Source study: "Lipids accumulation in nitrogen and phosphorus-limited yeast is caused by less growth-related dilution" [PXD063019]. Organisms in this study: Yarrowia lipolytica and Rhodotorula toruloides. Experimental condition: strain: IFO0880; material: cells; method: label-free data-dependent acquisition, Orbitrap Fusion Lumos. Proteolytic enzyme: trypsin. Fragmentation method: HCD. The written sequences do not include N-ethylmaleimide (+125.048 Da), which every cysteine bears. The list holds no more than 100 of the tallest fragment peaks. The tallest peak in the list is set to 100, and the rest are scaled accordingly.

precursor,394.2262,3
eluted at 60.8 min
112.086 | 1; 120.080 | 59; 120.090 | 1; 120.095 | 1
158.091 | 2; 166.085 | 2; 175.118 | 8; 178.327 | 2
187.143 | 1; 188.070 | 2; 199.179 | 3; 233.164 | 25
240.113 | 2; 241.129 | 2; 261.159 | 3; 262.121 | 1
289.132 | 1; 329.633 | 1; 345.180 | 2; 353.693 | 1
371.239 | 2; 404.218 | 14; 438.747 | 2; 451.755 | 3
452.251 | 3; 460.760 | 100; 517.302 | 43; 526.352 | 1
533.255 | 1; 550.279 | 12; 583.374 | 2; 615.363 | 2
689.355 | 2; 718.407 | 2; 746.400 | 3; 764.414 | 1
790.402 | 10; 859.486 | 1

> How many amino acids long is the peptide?
The peptide has 9 residues.

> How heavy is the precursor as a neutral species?
The m/z less the proton mass (1.00728), all multiplied by 3, is 1179.657 Da.

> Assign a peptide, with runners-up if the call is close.
FLITRPFMR
Confidence: confident, 99%

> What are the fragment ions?
112.086 = imm. R-NH3; 120.080 = imm. F; 158.091 = y1-NH3; 175.118 = y1; 233.164 = a2; 261.159 = b2; 289.132 = y2-NH3; 345.180 = y5-NH3^2; 353.693 = y5^2; 371.239 = internal ITR; 404.218 = y6^2; 451.755 = y7-H2O^2; 452.251 = y7-NH3^2; 460.760 = y7^2; 517.302 = y8^2; 533.255 = y4-NH3; 550.279 = y4; 689.355 = y5-NH3; 790.402 = y6-NH3

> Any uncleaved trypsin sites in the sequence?
Missed cleavages: none.